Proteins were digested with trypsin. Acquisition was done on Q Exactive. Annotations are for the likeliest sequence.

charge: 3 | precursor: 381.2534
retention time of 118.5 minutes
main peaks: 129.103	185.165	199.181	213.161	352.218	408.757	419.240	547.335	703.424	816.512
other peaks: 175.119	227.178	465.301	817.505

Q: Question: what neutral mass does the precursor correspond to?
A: 1140.738 Da, calculated as (m/z − 1.00728) × 3.

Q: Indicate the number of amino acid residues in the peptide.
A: 10 residues long.

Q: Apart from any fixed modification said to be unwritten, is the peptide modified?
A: Modifications to report: none.

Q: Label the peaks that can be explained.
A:
ion	m/z
y1	175.119
a2	185.165
int. IL-28	199.181
b2	213.161
int. IL	227.178
y6(2+)	352.218
y7(2+)	408.757
y3	419.240
y8(2+)	465.301
y4	547.335
y6	703.424
y7	816.512

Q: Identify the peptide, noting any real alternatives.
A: LVILGVKPFR (confidence 0.99)

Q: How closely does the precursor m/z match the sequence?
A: Calculation gives m/z 381.2534, hence an error of +0.1 ppm.